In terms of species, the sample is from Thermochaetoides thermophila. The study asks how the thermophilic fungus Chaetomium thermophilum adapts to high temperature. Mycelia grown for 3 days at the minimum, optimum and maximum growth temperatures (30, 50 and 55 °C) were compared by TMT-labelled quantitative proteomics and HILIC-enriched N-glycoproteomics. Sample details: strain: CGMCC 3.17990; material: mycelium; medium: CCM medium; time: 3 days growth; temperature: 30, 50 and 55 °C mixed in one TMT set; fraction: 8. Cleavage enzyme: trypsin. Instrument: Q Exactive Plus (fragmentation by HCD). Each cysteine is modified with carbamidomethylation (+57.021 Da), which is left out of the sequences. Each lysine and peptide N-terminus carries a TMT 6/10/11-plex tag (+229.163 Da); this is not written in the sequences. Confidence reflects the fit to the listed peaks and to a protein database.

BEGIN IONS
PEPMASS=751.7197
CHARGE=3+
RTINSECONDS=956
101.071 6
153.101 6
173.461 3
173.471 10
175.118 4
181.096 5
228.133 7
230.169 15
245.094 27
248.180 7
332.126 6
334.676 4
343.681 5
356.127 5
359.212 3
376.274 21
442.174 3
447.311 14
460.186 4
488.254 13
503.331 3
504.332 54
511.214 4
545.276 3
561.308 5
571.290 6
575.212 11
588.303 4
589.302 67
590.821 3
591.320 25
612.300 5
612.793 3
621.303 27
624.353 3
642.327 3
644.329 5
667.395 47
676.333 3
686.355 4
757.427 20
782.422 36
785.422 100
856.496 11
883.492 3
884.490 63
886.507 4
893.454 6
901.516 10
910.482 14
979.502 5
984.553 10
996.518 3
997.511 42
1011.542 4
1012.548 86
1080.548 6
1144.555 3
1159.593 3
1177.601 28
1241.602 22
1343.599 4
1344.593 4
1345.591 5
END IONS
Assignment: EETPVVQPM(ox)SQDYGAK (99%)
Calculated monoisotopic mass: 2252.1400 Da
Precursor mass error: -1.2 ppm
Cleavages seen: 15 of 15
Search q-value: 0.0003
Protein match: 40S ribosomal protein S3 (CTHT_0026360, G0S6I7)
Location: 218-233
Taxon: Chaetomium thermophilum
Order not shown by the fragments: none
Peak annotations: immonium Q = 101.071 | internal VQ = 228.133 | intact tag = 230.169 | internal PM(ox) = 245.094 | internal PM(ox)S = 332.126 | b1+ = 359.212 | y1+ = 376.274 | y2+ = 447.311 | internal QPM(ox)S = 460.186 | b2+ = 488.254 | y3+ = 504.332 | a3+ = 561.308 | b3-H2O+ = 571.290 | internal PM(ox)SQD = 575.212 | b3+ = 589.302 | y9-H2O++ = 612.300 | y9-NH3++ = 612.793 | y9++ = 621.303 | y4+ = 667.395 | y10-H2O++ = 676.333 | b4+ = 686.355 | a5+ = 757.427 | y5+ = 782.422 | b5+ = 785.422 | a6+ = 856.496 | b6+ = 884.490 | y6-NH3+ = 893.454 | y6+ = 910.482 | y7-H2O+ = 979.502 | a7+ = 984.553 | y7+ = 997.511 | b7+ = 1012.548 | y8-CH4SO+ = 1080.548 | y8+ = 1144.555 | y9-CH4SO+ = 1177.601 | y9+ = 1241.602